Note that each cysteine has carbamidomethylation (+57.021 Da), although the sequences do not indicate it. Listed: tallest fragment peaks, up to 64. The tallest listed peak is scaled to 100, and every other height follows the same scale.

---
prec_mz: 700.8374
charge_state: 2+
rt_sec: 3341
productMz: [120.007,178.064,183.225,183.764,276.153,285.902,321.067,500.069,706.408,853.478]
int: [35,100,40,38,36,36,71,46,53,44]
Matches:
1. CCNIFFLAVEK: probable, 90%
PTMs: only the fixed ones | Molecular formula: C63H97N15O17S2 | Precursor error: -1.8 ppm | Explained intensity: 41% | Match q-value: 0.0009 | Source protein: Argonaute protein wago-1 (wago-1, Q21770) | Species: Caenorhabditis elegans | Observed mass: 1399.660 Da
Ions assigned:
mz,ion
276.153,y2 +EK
706.408,y6
853.478,y7 +F
321.067,b2 +CC

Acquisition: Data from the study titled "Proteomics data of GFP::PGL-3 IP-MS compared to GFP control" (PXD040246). This one is from Caenorhabditis elegans. Sample details: material: embryos; treatment: heat stress (26 °C); extract: GFP-Trap immunoprecipitation. The sample was digested using trypsin. Instrument: Orbitrap Exploris 480 (fragmentation by HCD).